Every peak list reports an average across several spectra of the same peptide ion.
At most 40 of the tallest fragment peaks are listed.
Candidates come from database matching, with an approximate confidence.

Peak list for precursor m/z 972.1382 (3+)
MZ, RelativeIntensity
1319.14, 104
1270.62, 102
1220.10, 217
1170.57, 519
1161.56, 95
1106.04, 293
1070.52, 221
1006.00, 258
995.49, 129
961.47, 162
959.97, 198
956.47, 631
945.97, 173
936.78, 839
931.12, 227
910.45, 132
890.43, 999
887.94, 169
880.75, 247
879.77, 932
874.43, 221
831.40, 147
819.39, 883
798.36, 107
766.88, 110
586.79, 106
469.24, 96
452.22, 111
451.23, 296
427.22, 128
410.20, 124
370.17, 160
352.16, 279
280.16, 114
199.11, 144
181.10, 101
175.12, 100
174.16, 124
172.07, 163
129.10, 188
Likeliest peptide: GNPTVEAEVHLEGGFVGM[Oxidation]AA[Trimethyl]APSGASTGSR (85%)
Calculated mass: 2913.3927 Da; Bonds covered: 7 of 29; Species: Escherichia coli; Order not shown by the fragments: G1-N2, P3-T4, E6-E8, V9-A20, P22-S29
Ion assignments: 890.43 (y10) | 819.39 (y9) | 451.23 (b5-H2O) | 352.16 (b4-H2O) | 172.07 (b2) | 370.17 (b4) | 427.22 (internal-PTVE) | 410.20 (y9^2) | 798.36 (b8) | 175.12 (y1) | 469.24 (b5)

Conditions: Sample species: Escherichia coli. Peptide fragmentation: HCD.